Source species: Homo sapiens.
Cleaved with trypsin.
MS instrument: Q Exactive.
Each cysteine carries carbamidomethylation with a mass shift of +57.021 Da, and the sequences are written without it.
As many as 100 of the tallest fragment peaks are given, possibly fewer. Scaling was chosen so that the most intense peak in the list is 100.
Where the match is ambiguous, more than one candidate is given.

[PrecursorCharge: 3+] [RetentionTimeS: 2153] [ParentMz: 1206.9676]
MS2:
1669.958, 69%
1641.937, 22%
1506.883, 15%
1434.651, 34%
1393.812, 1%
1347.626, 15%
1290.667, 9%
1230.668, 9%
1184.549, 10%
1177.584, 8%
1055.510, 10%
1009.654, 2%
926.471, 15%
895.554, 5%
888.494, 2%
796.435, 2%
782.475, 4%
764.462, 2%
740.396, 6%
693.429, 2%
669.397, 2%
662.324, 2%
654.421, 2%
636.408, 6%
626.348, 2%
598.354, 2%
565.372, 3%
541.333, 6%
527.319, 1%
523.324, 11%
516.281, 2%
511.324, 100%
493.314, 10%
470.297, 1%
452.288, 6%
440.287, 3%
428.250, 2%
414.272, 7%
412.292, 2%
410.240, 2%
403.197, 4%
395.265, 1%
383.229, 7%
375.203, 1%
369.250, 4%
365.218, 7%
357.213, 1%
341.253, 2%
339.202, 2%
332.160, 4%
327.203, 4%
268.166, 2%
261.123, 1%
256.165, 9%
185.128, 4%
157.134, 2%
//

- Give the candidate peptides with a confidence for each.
  AIALATLQIINDRIYPYAAISYEEWNDPPAVK (confidence 0.99)

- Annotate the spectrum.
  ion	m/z
y5	511.32
b15	1669.96
y12	1434.65
y11	1347.63
y8	926.47
b14	1506.88
b6-H2O	523.32
y10	1184.55
y9	1055.51
b3	256.17
int. PPAV	365.22
y4	414.27
b7-H2O	636.41
y7	740.40
b6	541.33
b9	895.55
int. PYAA	403.20
int. PYA	332.16
b4	369.25
b8	782.48
b2	185.13
b5	440.29
b8-H2O	764.46
int. PYAAI	516.28
y6	626.35
b7	654.42
a4	341.25
int. PAV	268.17
a2	157.13
a5	412.29
int. YP	261.12
b13	1393.81
int. ALAT	357.21

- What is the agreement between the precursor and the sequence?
  By calculation the m/z is 1206.9663, which means an error of +1.1 ppm.

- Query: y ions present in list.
  y4, y5, y6, y7, y8, y9, y10, y11 and y12.

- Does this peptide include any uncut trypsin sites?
  Missed after R13; count 1.